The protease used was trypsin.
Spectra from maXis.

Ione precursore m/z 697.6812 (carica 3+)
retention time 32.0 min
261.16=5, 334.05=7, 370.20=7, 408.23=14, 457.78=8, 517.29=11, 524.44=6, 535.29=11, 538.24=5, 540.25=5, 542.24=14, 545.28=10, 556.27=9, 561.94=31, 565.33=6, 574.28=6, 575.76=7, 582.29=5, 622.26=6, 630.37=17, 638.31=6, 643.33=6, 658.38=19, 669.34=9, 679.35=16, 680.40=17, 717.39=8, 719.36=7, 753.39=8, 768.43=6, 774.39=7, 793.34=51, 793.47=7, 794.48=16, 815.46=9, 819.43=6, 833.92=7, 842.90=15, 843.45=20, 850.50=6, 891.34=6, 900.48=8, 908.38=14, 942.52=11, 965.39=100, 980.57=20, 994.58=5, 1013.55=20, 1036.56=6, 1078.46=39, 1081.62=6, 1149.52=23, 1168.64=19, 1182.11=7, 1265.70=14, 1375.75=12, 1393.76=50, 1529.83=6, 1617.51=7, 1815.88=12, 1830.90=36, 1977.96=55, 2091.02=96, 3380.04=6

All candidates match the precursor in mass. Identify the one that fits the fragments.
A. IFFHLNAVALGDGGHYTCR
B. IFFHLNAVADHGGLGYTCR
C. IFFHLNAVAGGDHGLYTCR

Pick A, IFFHLNAVALGDGGHYTCR.

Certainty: almost certain, 99%
Peak assignments: 261.16 b2, 408.23 b3, 542.24 y4, 545.28 b4, 561.94 y16+++, 658.38 b5, 793.34 y7, 815.46 a7, 843.45 b7, 891.34 y8-NH3, 908.38 y8, 942.52 b8, 965.39 y9, 1013.55 b9, 1078.46 y10, 1149.52 y11, 1830.90 y17, 1977.96 y18, 2091.02 parent